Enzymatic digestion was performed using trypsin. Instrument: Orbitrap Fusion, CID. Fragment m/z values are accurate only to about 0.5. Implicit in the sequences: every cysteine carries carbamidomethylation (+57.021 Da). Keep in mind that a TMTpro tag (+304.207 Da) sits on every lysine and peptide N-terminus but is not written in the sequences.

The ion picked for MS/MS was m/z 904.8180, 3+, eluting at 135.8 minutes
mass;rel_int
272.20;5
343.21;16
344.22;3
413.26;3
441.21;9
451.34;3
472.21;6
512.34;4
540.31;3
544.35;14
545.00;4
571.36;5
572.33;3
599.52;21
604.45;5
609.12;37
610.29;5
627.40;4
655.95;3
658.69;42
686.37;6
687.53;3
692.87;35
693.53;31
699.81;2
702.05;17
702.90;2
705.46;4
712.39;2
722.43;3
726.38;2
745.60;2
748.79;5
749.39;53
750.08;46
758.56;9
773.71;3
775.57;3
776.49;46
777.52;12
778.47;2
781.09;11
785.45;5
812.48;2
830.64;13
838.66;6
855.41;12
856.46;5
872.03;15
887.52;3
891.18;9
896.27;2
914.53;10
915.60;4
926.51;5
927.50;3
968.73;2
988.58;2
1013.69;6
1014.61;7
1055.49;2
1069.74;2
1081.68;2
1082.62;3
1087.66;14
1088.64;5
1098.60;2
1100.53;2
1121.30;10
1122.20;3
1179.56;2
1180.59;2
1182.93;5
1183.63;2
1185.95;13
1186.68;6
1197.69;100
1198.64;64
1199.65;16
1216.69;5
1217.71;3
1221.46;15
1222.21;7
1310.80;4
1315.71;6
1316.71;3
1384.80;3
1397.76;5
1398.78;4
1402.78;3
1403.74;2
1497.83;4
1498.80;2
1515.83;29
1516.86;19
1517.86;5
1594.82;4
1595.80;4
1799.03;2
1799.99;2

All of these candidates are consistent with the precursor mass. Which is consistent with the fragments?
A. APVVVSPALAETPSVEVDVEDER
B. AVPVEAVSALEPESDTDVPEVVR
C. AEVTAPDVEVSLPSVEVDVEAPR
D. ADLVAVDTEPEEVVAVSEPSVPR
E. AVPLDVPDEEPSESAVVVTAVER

C

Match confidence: near certain
Fragment assignments:
| m/z | ion |
|---|---|
| 1197.69 | y11 |
| 1198.64 | y11 13C |
| 749.39 | y14++ or b12-H2O++ |
| 776.49 | b5 |
| 658.69 | b10++ |
| 609.12 | b9++ |
| 692.87 | b11-H2O++ |
| 1515.83 | b12 |
| 599.52 | y11++ |
| 1516.86 | b12 13C |
| 702.05 | b11++ |
| 343.21 | y3 |
| 1221.46 | b21++ |
| 1087.66 | b8 |
| 544.35 | b8++ |
| 1185.95 | b20++ |
| 777.52 | b5 13C |
| 914.53 | y8 |
| 1121.30 | b19++ |
| 891.18 | b15-H2O++ |
| 758.56 | b12++ or b5-H2O |
| 1315.71 | b10 |
| 1013.69 | y9 |
| 472.21 | y4 |
| 686.37 | y6 |
| 571.36 | y5 |
| 785.45 | y7 |
| 1216.69 | b9 |
| 604.45 | b3 |
| 1088.64 | b8 13C |
| 272.20 | y2 |
| 1397.76 | y13 |
| 1310.80 | y12 |
| 1497.83 | b12-H2O |
| 705.46 | b4 |
| 915.60 | y8 13C |
| 1398.78 | y13 13C |
| 655.95 | y12++ |
| 1384.80 | b11-H2O |
| 1316.71 | b10 13C |
| 1217.71 | b9 13C |
| 1402.78 | b11 |
| 1082.62 | y10-H2O |
| 572.33 | y5 13C |
| 1180.59 | y11-NH3 |
| 1498.80 | b12-H2O 13C |
| 1100.53 | y10 |
| 1403.74 | b11 13C |
| 1799.99 | b15 13C |
| 1799.03 | b15 |
| 988.58 | b7 |